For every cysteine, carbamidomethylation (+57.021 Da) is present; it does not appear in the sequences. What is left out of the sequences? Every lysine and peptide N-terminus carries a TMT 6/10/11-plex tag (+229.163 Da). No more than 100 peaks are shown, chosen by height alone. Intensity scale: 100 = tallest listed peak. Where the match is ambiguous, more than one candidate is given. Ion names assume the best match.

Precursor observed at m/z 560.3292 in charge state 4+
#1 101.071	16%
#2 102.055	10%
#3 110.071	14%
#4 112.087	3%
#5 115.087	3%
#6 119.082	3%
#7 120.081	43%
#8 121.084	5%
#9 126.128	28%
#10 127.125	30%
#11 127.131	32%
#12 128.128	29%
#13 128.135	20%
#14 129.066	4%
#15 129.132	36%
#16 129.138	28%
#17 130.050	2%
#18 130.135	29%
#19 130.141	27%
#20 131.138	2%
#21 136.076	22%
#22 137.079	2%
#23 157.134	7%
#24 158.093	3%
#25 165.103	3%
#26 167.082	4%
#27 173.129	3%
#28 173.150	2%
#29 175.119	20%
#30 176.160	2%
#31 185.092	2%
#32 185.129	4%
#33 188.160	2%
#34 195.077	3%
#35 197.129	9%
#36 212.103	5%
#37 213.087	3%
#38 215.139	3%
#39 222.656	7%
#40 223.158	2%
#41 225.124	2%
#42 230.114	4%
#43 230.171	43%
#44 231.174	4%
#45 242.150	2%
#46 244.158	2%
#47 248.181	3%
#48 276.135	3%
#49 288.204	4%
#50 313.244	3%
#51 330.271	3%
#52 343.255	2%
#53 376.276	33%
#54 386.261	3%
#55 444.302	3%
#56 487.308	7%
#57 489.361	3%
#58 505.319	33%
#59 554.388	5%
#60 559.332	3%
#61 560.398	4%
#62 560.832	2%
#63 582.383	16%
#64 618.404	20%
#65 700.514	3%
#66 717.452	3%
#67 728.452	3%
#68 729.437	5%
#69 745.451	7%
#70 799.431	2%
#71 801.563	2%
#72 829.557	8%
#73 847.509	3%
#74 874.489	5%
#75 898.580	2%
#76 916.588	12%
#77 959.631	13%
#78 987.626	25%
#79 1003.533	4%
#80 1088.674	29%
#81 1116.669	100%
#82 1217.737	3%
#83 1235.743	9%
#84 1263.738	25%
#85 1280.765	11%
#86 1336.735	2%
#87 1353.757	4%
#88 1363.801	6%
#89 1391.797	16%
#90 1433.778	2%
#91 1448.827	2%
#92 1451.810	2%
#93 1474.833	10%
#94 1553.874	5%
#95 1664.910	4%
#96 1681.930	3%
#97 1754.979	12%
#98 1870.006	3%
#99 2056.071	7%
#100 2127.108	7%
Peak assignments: 1116.669: b6; 120.081: imm. F; 230.171: intact tag; 129.132: reporter ion; 505.319: y2; 376.276: y1; 127.131: reporter ion; 127.125: reporter ion; 130.135: reporter ion; 1088.674: a6; 128.128: reporter ion; 126.128: reporter ion; 129.138: reporter ion; 130.141: reporter ion; 987.626: b5; 1263.738: b7; 618.404: y3; 128.135: reporter ion; 1391.797: b8; 101.071: imm. Q; 959.631: a5; 916.588: b4; 102.055: imm. E; 1474.833: b9-H2O; 1235.743: a7; 829.557: b3; 487.308: y2-H2O; 1363.801: a8; 212.103: internal-QT-H2O; 729.437: y4-NH3; 121.084: imm. F M+1; 231.174: intact tag M+1; 230.114: internal-QT; 847.509: y5; 276.135: internal-FQ; 700.514: b2; 728.452: y4-H2O; 801.563: a3; 244.158: y2-H2O++; 898.580: b4-H2O; 343.255: b1; 242.150: internal-QL; 131.138: reporter ion
Ranking:
* LKESAEFQTQLEK (0.99)
PTMs: only the fixed ones; Monoisotopic mass: 2237.2876 Da; Share of listed intensity explained: 74%; Backbone bonds with an ion: 11 of 12; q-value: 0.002; From protein: Nucleoprotein TPR (TPR, P12270); Position in protein: 994-1006; Organism: Homo sapiens; Observed mass: 2237.288 Da; Order taken from the database: T9-Q10

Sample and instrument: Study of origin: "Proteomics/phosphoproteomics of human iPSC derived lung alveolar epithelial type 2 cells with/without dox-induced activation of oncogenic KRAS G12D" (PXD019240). The sample comes from Homo sapiens. Conditions of this sample: strain: iPSC line with NKX2-1 GFP and SFTPC tdTomato reporters; material: iPSC-derived alveolar epithelial type 2 cells; genotype: doxycycline-inducible KRAS G12D in AAVS1; extract: whole proteome; tmt mix: doxycycline vs vehicle. The peptides come from proteins digested with trypsin. Instrument | Q Exactive HF-X. Fragments with a clear isotope pattern were recalculated as singly charged ions.